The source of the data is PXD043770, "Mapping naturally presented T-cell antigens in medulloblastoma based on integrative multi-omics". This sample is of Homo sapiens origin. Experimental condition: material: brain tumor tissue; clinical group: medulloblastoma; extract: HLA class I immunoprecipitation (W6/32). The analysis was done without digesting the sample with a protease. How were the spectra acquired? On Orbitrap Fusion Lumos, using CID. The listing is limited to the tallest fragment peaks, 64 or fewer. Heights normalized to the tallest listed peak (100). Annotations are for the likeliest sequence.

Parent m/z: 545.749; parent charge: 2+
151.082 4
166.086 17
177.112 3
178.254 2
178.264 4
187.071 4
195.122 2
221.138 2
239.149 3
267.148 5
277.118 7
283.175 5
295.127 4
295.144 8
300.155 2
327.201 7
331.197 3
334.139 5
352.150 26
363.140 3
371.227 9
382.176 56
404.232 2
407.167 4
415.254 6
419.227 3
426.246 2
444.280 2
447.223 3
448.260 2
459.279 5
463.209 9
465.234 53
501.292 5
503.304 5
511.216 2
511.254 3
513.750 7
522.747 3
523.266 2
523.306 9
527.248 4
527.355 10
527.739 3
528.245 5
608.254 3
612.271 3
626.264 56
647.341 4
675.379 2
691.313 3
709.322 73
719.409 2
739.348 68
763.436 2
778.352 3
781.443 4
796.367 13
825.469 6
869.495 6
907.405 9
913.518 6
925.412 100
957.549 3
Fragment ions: 166.09 is y1 +F; 295.13 is y2 +E; 352.15 is y3 +G; 465.23 is y4 +L; 612.27 is y5 +M[+15.9949]; 709.32 is y6 +P; 295.14 is b2 +FF; 382.18 is b3 +S; 626.26 is b5 +PM[+15.9949]; 739.35 is b6 +L; 796.37 is b7 +G; 925.41 is b8 +E; 277.12 is y2-H2O; 334.14 is y3-H2O; 447.22 is y4-H2O; 691.31 is y6-H2O; 608.25 is b5-H2O; 778.35 is b7-H2O; 907.41 is b8-H2O; 267.15 is a2; 513.75 is prec-CH4SO^2; 187.07 is int. GE; 300.16 is int. LGE
Candidates:
1) FFSPM[+15.9949]LGEF (0.99)
PTMs: oxidation on M5; Formula: C53H71N9O14S; Backbone bonds with an ion: 7 of 8; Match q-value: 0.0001; Protein: Fibrinogen alpha chain (FGA, P02671); Position in protein: 532-540; Organism: Homo sapiens